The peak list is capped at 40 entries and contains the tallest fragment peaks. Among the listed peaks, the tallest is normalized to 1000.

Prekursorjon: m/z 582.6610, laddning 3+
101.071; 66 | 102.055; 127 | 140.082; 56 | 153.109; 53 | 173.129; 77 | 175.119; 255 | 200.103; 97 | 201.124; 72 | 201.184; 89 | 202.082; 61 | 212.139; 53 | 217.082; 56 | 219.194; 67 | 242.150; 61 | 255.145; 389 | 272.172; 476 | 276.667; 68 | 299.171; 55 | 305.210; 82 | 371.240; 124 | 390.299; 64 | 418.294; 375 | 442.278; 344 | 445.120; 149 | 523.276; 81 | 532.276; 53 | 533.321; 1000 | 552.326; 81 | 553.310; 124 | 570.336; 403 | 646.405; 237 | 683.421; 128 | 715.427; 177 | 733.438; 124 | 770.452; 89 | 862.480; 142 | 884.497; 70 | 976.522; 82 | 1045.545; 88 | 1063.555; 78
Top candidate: (itraq8)-LDLSENSLQAVPR
Estimated confidence: 99%
Theoretical neutral mass: 1744.9626 Da
Error: -0.8 ppm
Explained intensity: 88%
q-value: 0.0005
Stretches of unproven order: none
Fragment annotation: 101.071: immonium Q, 102.055: immonium E, 173.129: int. LS-CO, 175.119: y(1)+, 200.103: int. QA, 201.124: int. LS, 202.082: int. NS, 217.082: int. SE, 242.150: int. LQ, 255.145: y(2)-NH3+, 272.172: y(2)+, 299.171: int. QAV, 305.210: intact tag, 371.240: y(3)+, 390.299: a(1)+, 418.294: b(1)+, 442.278: y(4)+, 533.321: b(2)+, 553.310: y(5)-NH3+, 570.336: y(5)+, 646.405: b(3)+, 683.421: y(6)+, 715.427: b(4)-H2O+, 733.438: b(4)+, 770.452: y(7)+, 862.480: b(5)+, 884.497: y(8)+, 976.522: b(6)+, 1045.545: b(7)-H2O+, 1063.555: b(7)+

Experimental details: The sample was obtained from Rattus rattus. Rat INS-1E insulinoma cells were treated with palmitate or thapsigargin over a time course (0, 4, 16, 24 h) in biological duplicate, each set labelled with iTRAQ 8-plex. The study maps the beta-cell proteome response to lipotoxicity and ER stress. Digestion enzyme: trypsin. Measured on LTQ Orbitrap Velos (HCD).